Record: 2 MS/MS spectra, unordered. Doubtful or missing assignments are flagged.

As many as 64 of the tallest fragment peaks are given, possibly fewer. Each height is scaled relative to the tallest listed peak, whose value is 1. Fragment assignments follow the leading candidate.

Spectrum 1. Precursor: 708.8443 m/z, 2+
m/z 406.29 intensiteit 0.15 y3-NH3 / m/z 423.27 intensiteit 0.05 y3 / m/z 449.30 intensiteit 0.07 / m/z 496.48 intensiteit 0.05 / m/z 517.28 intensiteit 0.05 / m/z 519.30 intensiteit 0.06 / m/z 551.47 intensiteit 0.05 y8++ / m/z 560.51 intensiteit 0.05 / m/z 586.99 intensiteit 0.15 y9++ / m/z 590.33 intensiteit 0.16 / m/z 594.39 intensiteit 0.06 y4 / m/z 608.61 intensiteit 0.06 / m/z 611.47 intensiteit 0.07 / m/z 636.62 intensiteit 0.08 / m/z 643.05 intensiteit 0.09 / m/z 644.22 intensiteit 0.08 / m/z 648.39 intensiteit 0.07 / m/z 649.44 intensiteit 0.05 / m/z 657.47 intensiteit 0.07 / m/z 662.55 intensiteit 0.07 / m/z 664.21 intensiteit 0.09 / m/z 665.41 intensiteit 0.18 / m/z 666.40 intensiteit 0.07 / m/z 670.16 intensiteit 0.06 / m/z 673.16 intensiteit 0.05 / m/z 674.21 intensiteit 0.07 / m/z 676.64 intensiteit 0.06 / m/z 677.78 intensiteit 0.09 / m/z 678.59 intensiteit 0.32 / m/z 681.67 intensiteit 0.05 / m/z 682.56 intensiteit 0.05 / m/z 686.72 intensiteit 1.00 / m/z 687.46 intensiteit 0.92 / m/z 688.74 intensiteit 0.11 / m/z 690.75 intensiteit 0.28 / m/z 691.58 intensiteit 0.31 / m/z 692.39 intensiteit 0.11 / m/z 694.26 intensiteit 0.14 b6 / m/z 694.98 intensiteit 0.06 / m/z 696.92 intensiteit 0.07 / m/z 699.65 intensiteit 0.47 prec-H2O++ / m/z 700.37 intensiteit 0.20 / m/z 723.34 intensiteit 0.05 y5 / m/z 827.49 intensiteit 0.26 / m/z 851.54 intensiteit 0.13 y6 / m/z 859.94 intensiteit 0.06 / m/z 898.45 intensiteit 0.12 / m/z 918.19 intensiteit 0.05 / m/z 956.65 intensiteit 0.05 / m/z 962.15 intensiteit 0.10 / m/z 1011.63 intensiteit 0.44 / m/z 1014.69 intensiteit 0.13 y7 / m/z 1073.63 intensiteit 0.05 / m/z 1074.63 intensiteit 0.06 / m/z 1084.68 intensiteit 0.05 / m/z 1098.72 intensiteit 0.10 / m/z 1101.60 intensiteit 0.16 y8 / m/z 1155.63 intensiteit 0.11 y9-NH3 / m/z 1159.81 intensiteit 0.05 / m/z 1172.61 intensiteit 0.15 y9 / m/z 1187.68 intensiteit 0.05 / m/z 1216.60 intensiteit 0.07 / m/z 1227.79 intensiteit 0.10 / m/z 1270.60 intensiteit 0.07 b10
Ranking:
1. MLASYQEK[Carbamyl]EFK, probability 80%

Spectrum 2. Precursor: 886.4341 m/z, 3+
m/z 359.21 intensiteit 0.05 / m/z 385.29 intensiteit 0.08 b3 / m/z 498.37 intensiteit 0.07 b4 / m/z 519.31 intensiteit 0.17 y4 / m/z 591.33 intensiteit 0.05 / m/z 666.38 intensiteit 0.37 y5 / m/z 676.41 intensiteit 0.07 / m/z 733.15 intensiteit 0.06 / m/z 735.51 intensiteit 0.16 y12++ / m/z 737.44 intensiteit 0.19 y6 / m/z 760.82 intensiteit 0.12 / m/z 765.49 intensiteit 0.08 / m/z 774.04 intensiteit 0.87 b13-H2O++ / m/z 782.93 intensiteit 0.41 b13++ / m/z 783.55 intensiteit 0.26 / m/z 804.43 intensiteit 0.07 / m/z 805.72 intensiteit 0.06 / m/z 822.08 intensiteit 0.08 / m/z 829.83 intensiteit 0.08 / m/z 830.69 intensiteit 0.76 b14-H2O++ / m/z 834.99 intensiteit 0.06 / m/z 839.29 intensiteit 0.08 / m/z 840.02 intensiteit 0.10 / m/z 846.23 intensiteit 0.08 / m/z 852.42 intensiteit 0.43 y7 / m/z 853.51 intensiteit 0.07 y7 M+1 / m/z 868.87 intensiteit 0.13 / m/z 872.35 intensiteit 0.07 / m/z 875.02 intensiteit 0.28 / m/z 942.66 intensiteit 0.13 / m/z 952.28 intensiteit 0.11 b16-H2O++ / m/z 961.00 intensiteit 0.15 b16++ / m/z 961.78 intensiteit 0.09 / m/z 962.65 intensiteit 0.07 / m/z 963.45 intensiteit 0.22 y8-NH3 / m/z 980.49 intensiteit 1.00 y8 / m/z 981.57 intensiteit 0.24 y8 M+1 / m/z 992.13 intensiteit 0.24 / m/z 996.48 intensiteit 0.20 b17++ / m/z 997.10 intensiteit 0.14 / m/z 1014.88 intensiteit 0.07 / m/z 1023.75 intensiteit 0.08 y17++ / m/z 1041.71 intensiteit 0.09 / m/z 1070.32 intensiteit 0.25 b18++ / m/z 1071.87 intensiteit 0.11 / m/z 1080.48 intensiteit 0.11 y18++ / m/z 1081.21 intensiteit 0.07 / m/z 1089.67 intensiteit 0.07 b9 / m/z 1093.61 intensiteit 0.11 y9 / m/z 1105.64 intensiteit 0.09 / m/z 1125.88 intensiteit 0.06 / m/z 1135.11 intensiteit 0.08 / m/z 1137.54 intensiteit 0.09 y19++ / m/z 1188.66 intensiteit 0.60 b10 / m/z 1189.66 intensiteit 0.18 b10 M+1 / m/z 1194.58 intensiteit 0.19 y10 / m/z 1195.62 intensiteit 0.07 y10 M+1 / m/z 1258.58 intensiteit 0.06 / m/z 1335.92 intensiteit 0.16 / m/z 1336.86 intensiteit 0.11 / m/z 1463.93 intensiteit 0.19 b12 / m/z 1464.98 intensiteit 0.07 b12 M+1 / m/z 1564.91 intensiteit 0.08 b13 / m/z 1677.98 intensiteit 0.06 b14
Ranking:
1. [Carbamyl]-VLEINPNHEVFQTLQDAFEQDK, probability 85%
Mass error: +1.3 ppm

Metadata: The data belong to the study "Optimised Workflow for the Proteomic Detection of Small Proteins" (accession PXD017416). Source species: Bacillus subtilis subsp. subtilis str. 168. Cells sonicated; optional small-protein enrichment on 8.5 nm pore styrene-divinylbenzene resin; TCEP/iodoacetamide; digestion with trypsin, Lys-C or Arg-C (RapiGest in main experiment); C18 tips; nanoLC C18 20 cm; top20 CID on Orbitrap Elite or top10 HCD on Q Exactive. Cleaved with trypsin. Note that fragmentation was by CID. Expect fragment mass errors of up to 0.5 m/z.